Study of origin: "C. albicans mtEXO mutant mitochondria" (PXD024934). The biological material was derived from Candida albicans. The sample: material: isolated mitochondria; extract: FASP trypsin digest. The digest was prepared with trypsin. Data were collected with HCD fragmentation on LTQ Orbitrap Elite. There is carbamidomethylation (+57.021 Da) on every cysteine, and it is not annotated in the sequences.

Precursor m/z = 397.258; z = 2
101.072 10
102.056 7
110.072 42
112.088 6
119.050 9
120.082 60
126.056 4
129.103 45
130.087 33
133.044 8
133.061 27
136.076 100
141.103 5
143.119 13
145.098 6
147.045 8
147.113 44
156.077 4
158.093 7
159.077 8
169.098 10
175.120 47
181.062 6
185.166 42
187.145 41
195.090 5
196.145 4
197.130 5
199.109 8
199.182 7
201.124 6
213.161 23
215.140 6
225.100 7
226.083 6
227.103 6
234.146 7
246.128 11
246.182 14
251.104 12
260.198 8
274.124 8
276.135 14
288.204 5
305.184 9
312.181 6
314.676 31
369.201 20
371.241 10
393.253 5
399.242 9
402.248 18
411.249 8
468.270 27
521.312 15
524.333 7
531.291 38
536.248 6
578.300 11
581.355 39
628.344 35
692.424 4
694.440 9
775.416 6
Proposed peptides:
1. VLLVGHR - high
PTMs: none
Chemical formula: C36H64N12O8
Calculated monoisotopic mass: 792.4970 Da
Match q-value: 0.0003
Protein match: Cytochrome b-c1 complex reductase subunit, mitochondrial (COR1, A0A1D8PP59)
Neutral mass: 792.501 Da
Residues the ladder does not order: none
Fragment assignments: y1 = 175.120 | y2 = 312.181 | y3 = 369.201 | y4 = 468.270 | y5 = 581.355 | y6 = 694.440 | b2 = 213.161 | y1-NH3 = 158.093 | a2 = 185.166 | imm H = 110.072 | imm R-NH3 = 112.088